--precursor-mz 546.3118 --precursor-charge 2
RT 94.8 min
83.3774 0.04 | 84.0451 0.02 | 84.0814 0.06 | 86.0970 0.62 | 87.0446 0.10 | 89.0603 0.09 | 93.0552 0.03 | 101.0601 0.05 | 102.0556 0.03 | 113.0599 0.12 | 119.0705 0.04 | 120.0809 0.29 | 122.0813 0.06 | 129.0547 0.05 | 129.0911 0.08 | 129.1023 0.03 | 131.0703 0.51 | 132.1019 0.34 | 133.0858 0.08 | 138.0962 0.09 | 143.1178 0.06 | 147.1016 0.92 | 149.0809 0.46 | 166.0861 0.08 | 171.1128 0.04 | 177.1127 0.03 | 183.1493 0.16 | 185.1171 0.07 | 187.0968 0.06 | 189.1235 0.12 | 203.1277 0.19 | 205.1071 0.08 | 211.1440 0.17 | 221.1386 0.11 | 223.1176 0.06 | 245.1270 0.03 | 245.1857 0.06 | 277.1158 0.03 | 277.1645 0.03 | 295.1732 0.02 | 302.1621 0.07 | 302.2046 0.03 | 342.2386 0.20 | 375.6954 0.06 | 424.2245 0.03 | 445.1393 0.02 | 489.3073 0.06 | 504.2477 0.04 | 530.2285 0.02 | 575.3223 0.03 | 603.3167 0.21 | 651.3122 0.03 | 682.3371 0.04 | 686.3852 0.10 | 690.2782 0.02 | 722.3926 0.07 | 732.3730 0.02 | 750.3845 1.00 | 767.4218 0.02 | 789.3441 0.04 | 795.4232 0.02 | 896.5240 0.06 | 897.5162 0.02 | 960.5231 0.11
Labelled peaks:
84.0451,immonium E-H2O
84.0814,immonium K-NH3
86.0970,immonium L/I
102.0556,immonium E
120.0809,immonium F
132.1019,y1
245.1857,y2
302.1621,b5++
342.2386,y3
375.6954,b6++
424.2245,b7++
489.3073,y4
504.2477,b4
575.3223,a5
603.3167,b5
686.3852,b6-CH4SO
722.3926,a6
732.3730,b6-H2O
750.3845,b6
896.5240,b8-CH4SO
960.5231,b8
Call: KEM[Oxidation]VVFPLL (99%)
Mods: oxidation on M3
Molecular formula: C52H86N10O13S
Monoisotopic mass: 1090.6097 Da
Order not fixed by the main ion series: K1-V4

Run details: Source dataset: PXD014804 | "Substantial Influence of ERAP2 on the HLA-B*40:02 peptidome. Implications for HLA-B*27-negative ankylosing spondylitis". In terms of species, the sample is from Homo sapiens. The experiment did not involve protease digestion of the sample. Spectra from Q Exactive, fragmentation method HCD.